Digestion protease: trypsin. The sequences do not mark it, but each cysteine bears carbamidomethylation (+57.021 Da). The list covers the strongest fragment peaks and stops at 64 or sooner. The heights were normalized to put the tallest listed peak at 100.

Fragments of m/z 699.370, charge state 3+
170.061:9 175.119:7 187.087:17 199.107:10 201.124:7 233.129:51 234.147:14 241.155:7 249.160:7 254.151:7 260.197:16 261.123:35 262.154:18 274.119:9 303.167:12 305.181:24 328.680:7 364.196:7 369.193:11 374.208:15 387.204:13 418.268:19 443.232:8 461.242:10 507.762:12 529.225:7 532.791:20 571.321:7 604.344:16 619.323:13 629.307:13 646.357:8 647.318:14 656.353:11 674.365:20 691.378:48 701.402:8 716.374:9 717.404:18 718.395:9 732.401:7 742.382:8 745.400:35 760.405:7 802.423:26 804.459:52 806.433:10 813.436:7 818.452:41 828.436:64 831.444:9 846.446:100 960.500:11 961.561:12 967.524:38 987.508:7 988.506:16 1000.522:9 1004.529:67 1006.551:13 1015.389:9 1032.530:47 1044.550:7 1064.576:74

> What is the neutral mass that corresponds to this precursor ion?
Using (m/z − 1.00728) × 3, the mass is 2095.088 Da.

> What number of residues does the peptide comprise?
18 residues long.

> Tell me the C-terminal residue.
It is lysine (K).

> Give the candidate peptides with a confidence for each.
RPGVYTATWPYLSWIASK - 99%

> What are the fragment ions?
y4-NH3++ (201.12) | internal PY-CO (233.13) | y2 (234.15) | internal PGV (254.15) | internal PY (261.12) | internal SW (274.12) | y3 (305.18) | b6-H2O++ (328.68) | b7-H2O++ (364.20) | internal LSW-H2O (369.19) | internal PYL (374.21) | internal LSW (387.20) | y4 (418.27) | internal PYLS (461.24) | b9-H2O++ (507.76) | y9++ (532.79) | y5 (604.34) | internal PYLSW (647.32) | b6-H2O (656.35) | b6 (674.37) | y6 (691.38) | a7 (717.40) | b7 (745.40) | internal PYLSWI (760.41) | y7 (804.46) | a8 (818.45) | b8-H2O (828.44) | b8 (846.45) | y8 (967.52) | a9 (1004.53) | b9 (1032.53) | y9 (1064.58)

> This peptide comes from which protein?
Acrosin (ACR, M3XRX2, Mustela putorius), residues 272 to 289; the same sequence is also encoded elsewhere (other genes: 1).

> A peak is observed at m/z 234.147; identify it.
mz=234.147; ion=y2; description=the last 2 residues (SK), charge 1+

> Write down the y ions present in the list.
y2, y3, y4, y5, y6, y7, y8 and y9.

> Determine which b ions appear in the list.
b6, b7, b8 and b9.